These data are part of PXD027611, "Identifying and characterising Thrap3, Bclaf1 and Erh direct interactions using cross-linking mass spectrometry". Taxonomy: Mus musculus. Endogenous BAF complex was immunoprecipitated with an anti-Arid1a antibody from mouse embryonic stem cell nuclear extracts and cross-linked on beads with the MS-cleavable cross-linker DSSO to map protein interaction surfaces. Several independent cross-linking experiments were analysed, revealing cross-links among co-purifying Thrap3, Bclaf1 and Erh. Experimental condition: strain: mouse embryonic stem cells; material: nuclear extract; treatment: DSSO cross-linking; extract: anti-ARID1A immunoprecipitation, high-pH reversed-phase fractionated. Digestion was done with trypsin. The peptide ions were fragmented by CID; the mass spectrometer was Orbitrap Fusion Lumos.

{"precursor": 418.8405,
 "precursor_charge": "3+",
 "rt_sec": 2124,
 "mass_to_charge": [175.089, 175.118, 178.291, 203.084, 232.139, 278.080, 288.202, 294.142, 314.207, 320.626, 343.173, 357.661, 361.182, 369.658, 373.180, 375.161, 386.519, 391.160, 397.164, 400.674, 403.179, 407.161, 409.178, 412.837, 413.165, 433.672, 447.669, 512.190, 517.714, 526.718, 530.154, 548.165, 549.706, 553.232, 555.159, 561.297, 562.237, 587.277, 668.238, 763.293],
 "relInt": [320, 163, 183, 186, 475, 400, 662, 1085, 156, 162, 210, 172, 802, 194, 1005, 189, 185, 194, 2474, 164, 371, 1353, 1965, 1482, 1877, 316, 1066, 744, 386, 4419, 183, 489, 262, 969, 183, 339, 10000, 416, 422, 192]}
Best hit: MAGQEIPEEGR + a calcium ion in place of two protons (+37.947 Da) (site open), probability 90%
Species: Mus musculus
Fragment ions: 175.09 is a2, 175.12 is y1, 203.08 is b2, 232.14 is y2, 294.14 is y5^2+, 343.17 is y3-H2O, 361.18 is y3, 375.16 is y10^3+, 412.84 is precursor-H2O^3+, 413.17 is precursor-NH3^3+, 517.71 is y9-H2O^2+, 526.72 is y9^2+, 553.23 is y10-H2O^2+, 555.16 is b5, 562.24 is y10^2+, 587.28 is y5, 668.24 is b6